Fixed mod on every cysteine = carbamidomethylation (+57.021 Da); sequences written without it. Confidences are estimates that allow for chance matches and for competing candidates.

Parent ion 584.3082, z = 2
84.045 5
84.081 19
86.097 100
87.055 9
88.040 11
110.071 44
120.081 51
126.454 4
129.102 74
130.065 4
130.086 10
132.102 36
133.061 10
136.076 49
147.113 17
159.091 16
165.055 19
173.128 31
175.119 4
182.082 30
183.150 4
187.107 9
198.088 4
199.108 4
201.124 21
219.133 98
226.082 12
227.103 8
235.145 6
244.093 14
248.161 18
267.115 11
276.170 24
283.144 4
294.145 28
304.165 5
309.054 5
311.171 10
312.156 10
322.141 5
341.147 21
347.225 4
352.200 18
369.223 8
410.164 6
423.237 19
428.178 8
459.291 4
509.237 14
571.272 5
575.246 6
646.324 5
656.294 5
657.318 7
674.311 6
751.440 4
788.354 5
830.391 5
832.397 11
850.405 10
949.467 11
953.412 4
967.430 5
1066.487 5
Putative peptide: FKFPENSVSL (prob. 98%)
Modifications: none
Error: +4.0 ppm
Intensity explained: 43%
Protein match: 40S ribosomal protein S3 (SMACR_01921, A0A8S8ZF38)
Cleavage: one end was not made by the enzyme
Residues whose order the peaks leave open: F1-K2, P4-S7
Interpreted peaks: immonium E-H2O 84.05, immonium K-NH3 84.08, immonium L/I 86.10, immonium N 87.06, immonium F 120.08, y1 132.10, y2-H2O 201.12, y2 219.13, b2 276.17, int. PEN 341.15, b3 423.24, int. PENS 428.18, b7-H2O 832.40, b7 850.41, b8 949.47

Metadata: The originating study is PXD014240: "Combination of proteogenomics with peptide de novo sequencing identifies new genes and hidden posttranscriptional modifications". The sample derives from Sordaria macrospora. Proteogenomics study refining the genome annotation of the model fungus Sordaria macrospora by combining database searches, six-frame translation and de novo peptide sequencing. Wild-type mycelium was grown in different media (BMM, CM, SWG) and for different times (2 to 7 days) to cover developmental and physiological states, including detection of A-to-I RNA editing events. Recorded for this sample: strain: R19027 (wild type); genotype: wild type; genome: PRJNA391581; material: mycelium; time: 7 days; medium: BMM liquid medium; method: trypsin digestion, pH 8. Enzymatic digestion was performed using trypsin.